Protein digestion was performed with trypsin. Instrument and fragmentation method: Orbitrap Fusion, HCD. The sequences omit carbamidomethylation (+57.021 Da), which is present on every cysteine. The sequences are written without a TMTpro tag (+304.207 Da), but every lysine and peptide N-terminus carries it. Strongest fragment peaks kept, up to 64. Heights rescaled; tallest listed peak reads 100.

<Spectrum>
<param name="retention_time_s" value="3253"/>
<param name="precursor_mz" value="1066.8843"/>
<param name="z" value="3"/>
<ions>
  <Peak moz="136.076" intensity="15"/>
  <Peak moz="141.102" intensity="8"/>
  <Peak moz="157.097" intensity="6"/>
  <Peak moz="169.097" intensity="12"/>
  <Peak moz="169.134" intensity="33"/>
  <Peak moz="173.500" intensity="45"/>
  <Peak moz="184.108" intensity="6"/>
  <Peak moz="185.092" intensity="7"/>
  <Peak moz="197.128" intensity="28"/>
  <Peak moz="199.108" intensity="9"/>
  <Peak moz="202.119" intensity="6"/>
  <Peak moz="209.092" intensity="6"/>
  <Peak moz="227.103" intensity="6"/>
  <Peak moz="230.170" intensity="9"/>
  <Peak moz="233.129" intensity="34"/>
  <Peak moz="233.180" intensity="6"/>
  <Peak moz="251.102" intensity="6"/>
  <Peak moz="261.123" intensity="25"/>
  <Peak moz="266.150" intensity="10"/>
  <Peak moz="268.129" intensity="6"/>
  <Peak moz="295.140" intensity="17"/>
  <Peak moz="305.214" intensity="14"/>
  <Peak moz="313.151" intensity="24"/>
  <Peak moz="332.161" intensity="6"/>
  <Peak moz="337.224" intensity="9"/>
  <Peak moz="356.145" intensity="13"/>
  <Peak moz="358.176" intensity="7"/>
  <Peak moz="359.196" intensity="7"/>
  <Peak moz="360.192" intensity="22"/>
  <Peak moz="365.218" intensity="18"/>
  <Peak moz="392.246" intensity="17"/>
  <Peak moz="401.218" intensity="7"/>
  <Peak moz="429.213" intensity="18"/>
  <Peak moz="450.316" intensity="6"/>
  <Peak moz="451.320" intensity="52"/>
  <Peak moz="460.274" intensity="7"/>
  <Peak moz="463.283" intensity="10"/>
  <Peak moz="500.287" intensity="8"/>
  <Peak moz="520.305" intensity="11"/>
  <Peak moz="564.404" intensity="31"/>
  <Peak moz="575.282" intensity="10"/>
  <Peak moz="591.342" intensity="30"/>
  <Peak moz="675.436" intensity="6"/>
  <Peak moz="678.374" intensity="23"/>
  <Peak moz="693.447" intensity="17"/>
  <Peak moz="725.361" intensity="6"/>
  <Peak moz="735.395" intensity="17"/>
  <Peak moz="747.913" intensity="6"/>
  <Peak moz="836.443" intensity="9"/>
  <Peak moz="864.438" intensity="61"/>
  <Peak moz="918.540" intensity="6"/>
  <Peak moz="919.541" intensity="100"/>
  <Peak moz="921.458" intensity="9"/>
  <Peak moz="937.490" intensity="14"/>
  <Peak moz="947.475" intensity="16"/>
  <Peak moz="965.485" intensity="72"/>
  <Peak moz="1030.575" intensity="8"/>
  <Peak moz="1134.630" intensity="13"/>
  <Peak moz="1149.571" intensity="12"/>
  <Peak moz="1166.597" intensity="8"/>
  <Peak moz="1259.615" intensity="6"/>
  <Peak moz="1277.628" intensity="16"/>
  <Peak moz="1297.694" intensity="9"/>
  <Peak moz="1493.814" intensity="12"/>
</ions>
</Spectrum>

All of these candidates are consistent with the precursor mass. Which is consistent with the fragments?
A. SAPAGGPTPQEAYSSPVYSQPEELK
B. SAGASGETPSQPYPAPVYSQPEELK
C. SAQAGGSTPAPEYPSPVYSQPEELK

Answer: B
Matching the b and y ions to the spectrum gives 10 for A, 18 for B and 11 for C.

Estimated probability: 0.99
Peak labels: 136.08 (immonium Y), 141.10 (PA-CO internal), 157.10 (PS-CO internal), 169.10 (PA internal), 169.13 (PV-CO internal), 185.09 (PS internal), 197.13 (PV internal), 199.11 (TP internal), 209.09 (PE-H2O internal), 227.10 (PE internal), 233.13 (PY-CO internal), 251.10 (YS internal), 261.12 (PY internal), 266.15 (PAP internal), 295.14 (PSQ-H2O internal), 305.21 (intact tag), 313.15 (PSQ internal), 332.16 (YPA internal), 356.15 (PEE internal), 358.18 (PYP internal), 360.19 (PVY internal), 365.22 (PAPV internal), 392.25 (b(1)), 429.21 (PYPA internal), 451.32 (y(1)), 460.27 (y(5)++), 463.28 (b(2)), 520.31 (b(3)), 564.40 (y(2)), 575.28 (PVYSQ internal), 591.34 (b(4)), 675.44 (y(3)-H2O), 678.37 (b(5)), 693.45 (y(3)), 735.40 (b(6)), 836.44 (a(7)), 864.44 (b(7)), 919.54 (y(5)), 937.49 (a(8)), 947.48 (b(8)-H2O), 965.49 (b(8)), 1030.58 (y(6)-NH3), 1134.63 (y(7)), 1149.57 (b(10)), 1259.62 (b(11)-H2O), 1277.63 (b(11)), 1297.69 (y(8)), 1493.81 (y(10))